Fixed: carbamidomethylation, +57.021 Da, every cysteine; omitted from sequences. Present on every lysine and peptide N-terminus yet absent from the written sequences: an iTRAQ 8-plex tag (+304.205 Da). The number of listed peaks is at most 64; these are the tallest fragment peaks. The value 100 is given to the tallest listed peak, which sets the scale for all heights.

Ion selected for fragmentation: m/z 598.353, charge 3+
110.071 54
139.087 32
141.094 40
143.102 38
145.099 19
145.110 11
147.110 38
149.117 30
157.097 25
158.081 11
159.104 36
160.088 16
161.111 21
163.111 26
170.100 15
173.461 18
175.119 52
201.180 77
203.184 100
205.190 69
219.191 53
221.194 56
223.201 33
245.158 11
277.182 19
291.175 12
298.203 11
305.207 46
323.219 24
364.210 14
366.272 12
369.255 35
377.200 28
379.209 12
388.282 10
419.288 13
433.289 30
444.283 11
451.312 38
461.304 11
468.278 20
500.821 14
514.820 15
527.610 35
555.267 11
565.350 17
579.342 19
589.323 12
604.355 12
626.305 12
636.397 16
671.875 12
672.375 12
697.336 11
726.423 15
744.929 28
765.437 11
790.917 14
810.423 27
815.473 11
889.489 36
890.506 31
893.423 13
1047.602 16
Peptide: KQYEANK
Confidence in the match: 0.90
Formula: C59[13C]21H133N20[15N]3O22; Calculated mass: 1792.0611 Da; Share of listed intensity explained: 13%; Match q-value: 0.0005; Residues the ladder does not order: none
Labelled peaks:
m/z 369.255: b1²⁺
m/z 433.289: b2²⁺
m/z 451.312: y1
m/z 514.820: b3²⁺
m/z 565.350: y2
m/z 579.342: b4²⁺
m/z 636.397: y3
m/z 671.875: b6²⁺
m/z 672.375: b6²⁺+i
m/z 765.437: y4

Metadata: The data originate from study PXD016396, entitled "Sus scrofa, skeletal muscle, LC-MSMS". The sample was sourced from Sus scrofa domesticus. Conditions of this sample: run type: fraction series; strain: Duroc x Landrace x Large White crossbred; material: longissimus dorsi skeletal muscle; multiplexed diets: control (1.31% lysine), lysine deficiency (0.83% lysine), lysine rescue, pooled reference; fraction: 10. enzyme=trypsin. Note that the data were acquired on Orbitrap Fusion with HCD fragmentation.